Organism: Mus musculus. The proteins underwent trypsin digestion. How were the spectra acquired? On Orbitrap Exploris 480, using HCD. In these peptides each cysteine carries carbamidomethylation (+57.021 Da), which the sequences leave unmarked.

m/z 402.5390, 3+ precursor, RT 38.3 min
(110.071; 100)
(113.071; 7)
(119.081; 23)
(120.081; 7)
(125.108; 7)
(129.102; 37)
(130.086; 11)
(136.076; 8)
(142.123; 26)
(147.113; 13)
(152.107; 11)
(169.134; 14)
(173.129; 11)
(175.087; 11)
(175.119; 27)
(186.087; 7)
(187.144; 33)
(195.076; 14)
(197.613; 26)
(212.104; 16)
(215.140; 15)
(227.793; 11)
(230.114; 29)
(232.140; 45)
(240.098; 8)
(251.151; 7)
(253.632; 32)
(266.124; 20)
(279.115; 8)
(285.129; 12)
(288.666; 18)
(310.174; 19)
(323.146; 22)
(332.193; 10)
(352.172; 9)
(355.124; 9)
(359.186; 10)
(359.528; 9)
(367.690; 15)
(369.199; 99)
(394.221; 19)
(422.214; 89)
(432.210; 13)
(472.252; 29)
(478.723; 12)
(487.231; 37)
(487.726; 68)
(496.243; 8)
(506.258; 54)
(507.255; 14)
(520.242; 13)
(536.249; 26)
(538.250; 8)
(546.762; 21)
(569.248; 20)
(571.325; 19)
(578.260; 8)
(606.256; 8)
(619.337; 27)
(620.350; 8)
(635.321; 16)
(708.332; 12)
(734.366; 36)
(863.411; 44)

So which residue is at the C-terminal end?
Arginine, i.e. R.

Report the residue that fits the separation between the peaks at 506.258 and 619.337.
Between the peaks lies a gap of 113.079, matching leucine or isoleucine (L/I), for which the residue mass is 113.084.

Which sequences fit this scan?
LTQEDLHHGR
Est. probability: 0.99
Next best: nothing close

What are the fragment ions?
{"immonium H": 110.071, "y3": 369.199, "y8-17(2+)": 487.726, "y4": 506.258, "y2": 232.140, "y7": 863.411, "y8-18(2+)": 487.231, "y6": 734.366, "a2": 187.144, "y4(2+)": 253.632, "internal-TQ": 230.114, "y5": 619.337, "y1": 175.119, "y9(2+)": 546.762, "b5-18": 569.248, "y5(2+)": 310.174, "internal-TQ-18": 212.104, "b2": 215.140, "y6(2+)": 367.690, "y7(2+)": 432.210, "y3-17": 352.172, "y8(2+)": 496.243, "y9-17(2+)": 538.250, "internal-LH": 251.151}

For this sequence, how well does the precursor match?
Theoretical m/z = 402.5389, thus error = +0.2 ppm.

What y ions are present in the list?
y1, y2, y3, y4, y5, y6, y7, y8 and y9.

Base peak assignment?
m/z 110.071 is identified as immonium H, representing the immonium ion of histidine.